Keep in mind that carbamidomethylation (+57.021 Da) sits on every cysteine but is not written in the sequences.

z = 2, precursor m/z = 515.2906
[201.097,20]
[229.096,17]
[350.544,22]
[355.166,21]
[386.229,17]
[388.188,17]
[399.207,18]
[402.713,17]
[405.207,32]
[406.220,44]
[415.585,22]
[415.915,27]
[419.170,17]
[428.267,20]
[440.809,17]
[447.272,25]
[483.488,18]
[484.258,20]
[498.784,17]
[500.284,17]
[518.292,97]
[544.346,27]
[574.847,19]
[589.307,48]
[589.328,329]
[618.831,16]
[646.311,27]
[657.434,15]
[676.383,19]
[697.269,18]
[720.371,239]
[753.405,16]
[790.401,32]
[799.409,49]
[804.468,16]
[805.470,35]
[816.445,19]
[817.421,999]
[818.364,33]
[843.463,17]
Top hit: VLPMAITER (0.99)
Modifications: none | Monoisotopic mass: 1028.5689 Da | Cleavages seen: 5 of 8 | Taxon: Caulobacter vibrioides | Peptide ends: one end was not made by the enzyme
What each peak is: 405.207 (y3); 518.292 (y4); 589.328 (y5); 720.371 (y6); 817.421 (y7); 500.284 (y4-H2O); 799.409 (y7-H2O)

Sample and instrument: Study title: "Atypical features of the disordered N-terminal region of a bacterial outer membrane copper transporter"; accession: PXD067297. The sample comes from Caulobacter vibrioides NA1000. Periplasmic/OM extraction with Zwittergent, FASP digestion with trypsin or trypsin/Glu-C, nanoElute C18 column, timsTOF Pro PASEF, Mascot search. Proteins were digested with trypsin. Mass spectrometer used: timsTOF Pro.